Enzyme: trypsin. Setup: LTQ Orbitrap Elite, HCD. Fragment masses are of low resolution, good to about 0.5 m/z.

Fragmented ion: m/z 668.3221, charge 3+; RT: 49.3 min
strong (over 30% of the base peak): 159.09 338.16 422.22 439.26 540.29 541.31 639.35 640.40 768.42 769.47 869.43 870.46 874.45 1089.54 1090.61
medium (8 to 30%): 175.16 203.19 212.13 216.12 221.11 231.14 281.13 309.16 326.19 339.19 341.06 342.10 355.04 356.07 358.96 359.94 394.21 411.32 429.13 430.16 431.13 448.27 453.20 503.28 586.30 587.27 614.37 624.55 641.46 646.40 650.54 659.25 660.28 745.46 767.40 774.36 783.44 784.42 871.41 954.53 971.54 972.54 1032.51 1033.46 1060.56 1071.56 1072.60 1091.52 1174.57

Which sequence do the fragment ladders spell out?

The precursor at m/z 668.3221, charge 3+, has a neutral mass of 2001.944 Da.

Here is the y series, read from the C-terminus and starting from water plus a proton (19.018):
y1 175.16: +156.14 = R
y2 338.16: +163.00 = Y
y3 453.20: +115.04 = D
y4 540.29: +87.09 = S
y5 639.35: +99.06 = V
y6 768.42: +129.07 = E
y7 869.43: +101.01 = T
y8 1032.51: +163.08 = Y
y9 1089.54: +57.03 = G
What remains between the final y ion and the whole peptide (MH+)? 913.41 = a gap, not read here

b ladder, read from the N-terminal end, beginning with a proton (1.007):
b? 212.13: +211.12 = possibly N + P (order not shown)
b? 326.19: +114.06 = N
b? 439.26: +113.07 = L/I
b? 586.30: +147.04 = F
b? 971.54: +385.24 = a gap, not read here

Across the two ladders, b 586.30 to the complement of y 1089.54: 328.12 = a gap, not read here

That gives <211.12>NLF<328.12>GYTEVSDYR; these steps do not settle the rest. I and L are not distinguished.

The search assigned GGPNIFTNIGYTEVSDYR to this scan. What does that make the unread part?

GGP weighs 211.096, for the gap of 211.12.
TNI weighs 328.175, for the gap of 328.12.
The peptide's calculated mass is 2001.943 Da.

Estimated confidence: very high
Matched peaks:
- y1, 175.16
- y2, 338.16
- y3, 453.20
- y4, 540.29
- y5, 639.35
- y6, 768.42
- y7, 869.43
- y8, 1032.51
- y9, 1089.54
- b3, 212.13
- b4, 326.19
- b5, 439.26
- b6, 586.30
- b10, 971.54
- y9-H2O, 1071.56
- b4-NH3, 309.16
- b5-NH3, 422.22
- a5, 411.32
- y4 iso1, 541.31
- y5 iso1, 640.40
- y6 iso1, 769.47
- y7 iso1, 870.46
- b10 iso1, 972.54
- y8 iso1, 1033.46
- y9-H2O iso1, 1072.60
- y9 iso1, 1090.61